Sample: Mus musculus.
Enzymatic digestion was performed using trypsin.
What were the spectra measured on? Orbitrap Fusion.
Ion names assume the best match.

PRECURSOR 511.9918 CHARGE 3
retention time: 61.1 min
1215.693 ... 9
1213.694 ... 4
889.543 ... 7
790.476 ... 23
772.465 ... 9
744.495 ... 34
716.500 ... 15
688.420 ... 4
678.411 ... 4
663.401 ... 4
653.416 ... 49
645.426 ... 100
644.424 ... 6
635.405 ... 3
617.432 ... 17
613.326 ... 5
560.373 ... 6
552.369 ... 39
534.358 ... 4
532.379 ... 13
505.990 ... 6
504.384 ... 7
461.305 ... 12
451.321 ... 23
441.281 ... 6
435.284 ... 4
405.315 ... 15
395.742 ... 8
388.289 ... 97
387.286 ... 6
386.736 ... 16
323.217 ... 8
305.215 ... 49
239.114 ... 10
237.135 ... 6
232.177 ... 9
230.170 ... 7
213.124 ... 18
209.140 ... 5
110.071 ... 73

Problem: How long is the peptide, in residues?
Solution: Residues: 8.

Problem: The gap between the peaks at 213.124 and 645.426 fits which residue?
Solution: Spacing 432.302 -> lysine (K) with a TMTpro tag, residue mass 432.302.

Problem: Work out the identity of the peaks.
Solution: 110.071 [Imm-H]; 209.140 [internal VH-CO]; 213.124 [b2]; 237.135 [internal VH]; 239.114 [internal HT]; 305.215 [tag ion]; 323.217 [b3^2]; 386.736 [y4-H2O^2]; 395.742 [y4^2]; 441.281 [b5^2]; 451.321 [y1]; 504.384 [internal VK[TMTpro]-CO]; 505.990 [prec-H2O^3]; 532.379 [internal VK[TMTpro]]; 534.358 [y2-H2O]; 552.369 [y2]; 617.432 [a3]; 635.405 [y3-H2O]; 645.426 [b3]; 653.416 [y3]; 716.500 [a4]; 744.495 [b4]; 772.465 [y4-H2O]; 790.476 [y4]; 889.543 [y5]

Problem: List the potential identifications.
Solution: [Acetyl]-AVK[TMTpro]VHTTK[TMTpro]
Assignment confidence: confident
Not ruled out: nothing close

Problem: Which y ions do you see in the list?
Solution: y1, y2, y3, y4 and y5.

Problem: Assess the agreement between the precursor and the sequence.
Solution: The deviation from the calculated m/z of 511.9918 is 0.0 ppm.

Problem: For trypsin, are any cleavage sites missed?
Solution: 1 skipped, after K3.